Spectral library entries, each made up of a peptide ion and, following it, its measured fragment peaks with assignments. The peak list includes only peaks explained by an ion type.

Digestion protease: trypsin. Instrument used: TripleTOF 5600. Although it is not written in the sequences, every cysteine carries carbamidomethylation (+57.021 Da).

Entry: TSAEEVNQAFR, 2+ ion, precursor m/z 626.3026
[171.077,15] (b2-18)
[175.119,12] (y1)
[189.084,8] (b2)
[229.119,8] (internal EV)
[242.116,17] (b3-18)
[322.181,22] (y2)
[393.224,12] (y3)
[500.193,8] (b5-18)
[504.259,7] (y4-17)
[518.210,11] (b5)
[521.288,23] (y4)
[532.260,11] (y9^2)
[599.277,7] (b6-18)
[617.285,24] (b6)
[617.796,9] (prec-17^2)
[618.307,18] (y5-17)
[635.326,56] (y5)
[734.392,100] (y6)
[845.417,16] (y7-18)
[863.438,75] (y7)
[930.413,5] (b9)
[974.466,21] (y8-18)
[975.440,6] (y8-17)
[992.479,64] (y8)
[1045.496,4] (y9-18)
[1046.477,4] (y9-17)
[1063.518,68] (y9)
[1077.502,4] (b10)
[1150.550,10] (y10)
Probability: 0.99

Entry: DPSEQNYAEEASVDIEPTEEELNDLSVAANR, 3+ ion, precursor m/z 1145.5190
[175.116,7] (y1)
[289.163,48] (y2)
[360.202,44] (y3)
[431.239,78] (y4)
[617.346,48] (y6)
[730.423,21] (y7)
[834.338,10] (b7)
[845.451,24] (y8)
[1007.986,54] (y18^2)
[1034.411,28] (b9)
[1127.535,51] (y21-18^2)
[1136.563,17] (y21^2)
[1139.855,31] (prec-17^3)
[1163.449,20] (b10)
[1201.610,14] (y11)
[1216.490,14] (b11-18)
[1234.507,27] (b11)
[1330.653,20] (y12)
[1402.569,31] (b13-18)
[1420.592,100] (b13)
[1535.604,14] (b14)
[1639.793,10] (y15-18)
[1657.809,51] (y15)
[1777.739,15] (b16)
[1786.866,27] (y16)
Probability: 0.98

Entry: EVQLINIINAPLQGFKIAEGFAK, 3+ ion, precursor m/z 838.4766
[200.139,12] (y2-18)
[211.107,16] (b2-18)
[299.173,8] (internal INA)
[339.166,48] (b3-18)
[357.178,55] (b3)
[452.250,59] (b4-18)
[470.258,28] (b4)
[551.290,12] (y5)
[565.331,16] (b5-18)
[622.326,20] (y6)
[795.938,27] (y15^2)
[810.473,21] (b7)
[852.472,39] (y16^2)
[863.498,12] (y8)
[1022.583,51] (y19^2)
[1067.581,4] (y10)
[1405.779,28] (y13)
[1476.828,8] (y14)
[1590.883,12] (y15)
[1703.924,9] (y16)
[1817.028,19] (y17)
[1931.091,100] (y18)
[2157.230,7] (y20)
Probability: 0.99

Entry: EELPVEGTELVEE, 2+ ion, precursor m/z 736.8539
[130.048,11] (y1-18)
[148.059,10] (y1)
[241.083,21] (b2-18)
[259.092,100] (b2)
[277.102,26] (y2)
[354.164,7] (b3-18)
[372.177,7] (b3)
[376.168,11] (y3)
[383.193,12] (internal PVEG)
[550.283,7] (b5-18)
[613.280,12] (internal PVEGTE)
[697.346,12] (b6)
[728.343,11] (prec-17^2)
[758.345,7] (y7-18)
[776.382,12] (y7)
[905.419,12] (y8)
[966.443,5] (b9-18)
[984.453,27] (b9)
[1101.532,7] (y10)
[1196.599,12] (b11)
[1325.622,5] (b12)
Probability: 0.99

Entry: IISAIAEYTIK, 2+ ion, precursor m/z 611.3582
[147.113,4] (y1)
[199.179,32] (a2)
[227.179,19] (b2)
[296.203,4] (b3-18)
[361.247,9] (y3)
[385.250,9] (b4)
[419.232,4] (y7^2)
[524.310,7] (y4)
[653.352,8] (y5)
[724.389,53] (y6)
[837.470,15] (y7)
[995.528,100] (y9)
Probability: 0.99